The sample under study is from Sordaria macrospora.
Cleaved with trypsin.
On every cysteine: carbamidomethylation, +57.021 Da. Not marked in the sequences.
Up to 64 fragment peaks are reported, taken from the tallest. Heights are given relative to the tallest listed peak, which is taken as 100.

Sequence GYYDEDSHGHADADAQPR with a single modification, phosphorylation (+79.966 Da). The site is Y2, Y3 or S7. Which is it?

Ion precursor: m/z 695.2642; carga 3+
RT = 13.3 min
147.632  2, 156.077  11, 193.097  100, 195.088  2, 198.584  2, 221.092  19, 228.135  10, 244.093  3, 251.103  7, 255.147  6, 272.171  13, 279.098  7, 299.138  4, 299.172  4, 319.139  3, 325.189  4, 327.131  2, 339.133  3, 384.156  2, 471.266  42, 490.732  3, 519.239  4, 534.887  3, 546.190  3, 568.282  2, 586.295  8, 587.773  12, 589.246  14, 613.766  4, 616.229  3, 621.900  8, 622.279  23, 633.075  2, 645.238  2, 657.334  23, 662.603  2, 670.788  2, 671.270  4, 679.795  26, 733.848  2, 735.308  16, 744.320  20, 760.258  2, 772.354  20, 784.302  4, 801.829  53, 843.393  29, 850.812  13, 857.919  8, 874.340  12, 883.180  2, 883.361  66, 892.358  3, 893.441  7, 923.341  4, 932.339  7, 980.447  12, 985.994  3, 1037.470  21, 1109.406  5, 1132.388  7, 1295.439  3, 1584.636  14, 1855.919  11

The peptide is GYYDEDS(ph)HGHADADAQPR; the site is S7. S7 fits b3 at 384.156, y12++ at 671.270 and y15++ at 850.812; the alternative, Y3, fails to. The ion evidence from b2 at 221.092, y15++ at 850.812 and y16++ at 932.339 matches a modified S7 and not a modification on Y2.

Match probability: 0.99
Peak labels: 193.10 a2; 195.09 int HG; 221.09 b2; 251.10 int YD-CO; 255.15 y2-NH3; 272.17 y2; 279.10 int YD; 299.14 int YY-CO; 327.13 int YY; 384.16 b3; 471.27 y4; 490.73 y9++; 519.24 y10++; 568.28 y5-H2O; 586.30 y5; 587.77 y11++; 621.90 y16+++; 622.28 y12-H3PO4++; 657.33 y6; 662.60 p-H3PO4+++; 671.27 y12++; 679.80 y13-H3PO4++; 744.32 y14-H3PO4++; 772.35 y7; 784.30 y14-H2O++; 801.83 y15-H3PO4++; 843.39 y8; 850.81 y15++; 883.36 y16-H3PO4++; 923.34 y16-H2O++; 932.34 y16++; 980.45 y9; 1037.47 y10